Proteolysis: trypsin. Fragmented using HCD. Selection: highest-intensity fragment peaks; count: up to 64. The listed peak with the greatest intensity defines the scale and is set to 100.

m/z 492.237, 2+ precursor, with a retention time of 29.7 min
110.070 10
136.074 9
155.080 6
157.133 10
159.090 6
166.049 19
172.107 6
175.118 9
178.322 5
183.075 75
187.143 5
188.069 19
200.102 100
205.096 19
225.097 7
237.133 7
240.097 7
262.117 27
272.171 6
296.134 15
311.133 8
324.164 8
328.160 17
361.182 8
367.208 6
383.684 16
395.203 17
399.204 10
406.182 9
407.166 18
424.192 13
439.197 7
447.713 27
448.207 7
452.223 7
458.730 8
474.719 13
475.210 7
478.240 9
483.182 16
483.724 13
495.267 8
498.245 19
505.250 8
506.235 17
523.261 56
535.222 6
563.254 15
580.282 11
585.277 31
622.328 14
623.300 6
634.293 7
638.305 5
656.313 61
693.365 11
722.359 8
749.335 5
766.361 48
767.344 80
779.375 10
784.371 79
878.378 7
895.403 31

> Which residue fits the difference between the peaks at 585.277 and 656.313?
Taking the difference yields 71.036, in agreement with alanine (A), residue mass 71.037.

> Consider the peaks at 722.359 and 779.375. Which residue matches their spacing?
That is a gap of 57.016, so it matches glycine (G) (residue mass 57.021).

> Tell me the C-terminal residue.
That is tryptophan (W).

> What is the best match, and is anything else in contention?
AQQASHVGW (confidence 0.99)

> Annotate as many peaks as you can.
imm(H) 110.070, imm(W) 159.090, a2 172.107, b2-NH3 183.075, b2 200.102, y1 205.096, int SH 225.097, int HV 237.133, y2 262.117, int ASH 296.134, b3-NH3 311.133, int SHV 324.164, b3 328.160, y3 361.182, y7-H2O(2+) 383.684, int ASHV 395.203, b4 399.204, int QASH 424.192, y8-H2O(2+) 447.713, y8-NH3(2+) 448.207, p-NH3(2+) 483.724, y4 498.245, y5 585.277, y6-H2O 638.305, y6 656.313, b7 722.359, y7-H2O 766.361, y7-NH3 767.344, b8 779.375, y7 784.371, y8-NH3 895.403

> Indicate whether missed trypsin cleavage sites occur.
No site was missed.

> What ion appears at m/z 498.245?
Assignment for m/z 498.245: y4, i.e. the last 4 residues (HVGW), charge 1+.

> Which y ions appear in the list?
y1, y2, y3, y4, y5, y6 and y7.